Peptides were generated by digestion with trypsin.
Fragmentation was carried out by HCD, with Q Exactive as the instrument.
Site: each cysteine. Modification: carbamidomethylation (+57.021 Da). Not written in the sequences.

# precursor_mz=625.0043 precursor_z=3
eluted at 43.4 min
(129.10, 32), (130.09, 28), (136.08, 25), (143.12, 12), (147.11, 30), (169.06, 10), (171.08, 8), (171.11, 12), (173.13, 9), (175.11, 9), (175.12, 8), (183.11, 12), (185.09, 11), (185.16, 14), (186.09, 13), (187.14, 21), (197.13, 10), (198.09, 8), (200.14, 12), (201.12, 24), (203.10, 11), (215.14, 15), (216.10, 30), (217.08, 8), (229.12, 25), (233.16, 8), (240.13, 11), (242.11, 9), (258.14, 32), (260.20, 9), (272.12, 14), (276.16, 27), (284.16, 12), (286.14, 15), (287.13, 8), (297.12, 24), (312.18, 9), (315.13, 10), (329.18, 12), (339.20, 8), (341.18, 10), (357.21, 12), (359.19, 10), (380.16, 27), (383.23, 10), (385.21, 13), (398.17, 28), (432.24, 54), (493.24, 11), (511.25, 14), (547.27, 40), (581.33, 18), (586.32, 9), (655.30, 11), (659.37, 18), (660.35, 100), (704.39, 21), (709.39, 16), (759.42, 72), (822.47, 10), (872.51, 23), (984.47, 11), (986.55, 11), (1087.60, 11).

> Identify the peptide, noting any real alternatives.
EGQTLSGITNLVLDGVEK
Assignment confidence: near certain
Runners-up: none found

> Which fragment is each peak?
147.11	y1
276.16	y2
432.24	y4
547.27	y5
660.35	y6
759.42	y7
872.51	y8
986.55	y9
1087.60	y10
315.13	b3
129.10	y1-18
130.09	y1-17
258.14	y2-18
357.21	y3-18
169.06	b2-18
297.12	b3-18
398.17	b4-18
511.25	b5-18
655.30	b7-18
287.13	a3
143.12	int. GI-28
171.11	int. GI
173.13	int. LS-28
183.11	int. LS-18
186.09	int. GQ
187.14	int. TL-28
197.13	int. TL-18
198.09	int. TN-18
201.12	int. LS
215.14	int. TL
216.10	int. TN
229.12	int. LD
272.12	int. DGV
286.14	int. LDG
329.18	int. ITN
359.19	int. TLSG
385.21	int. VLDG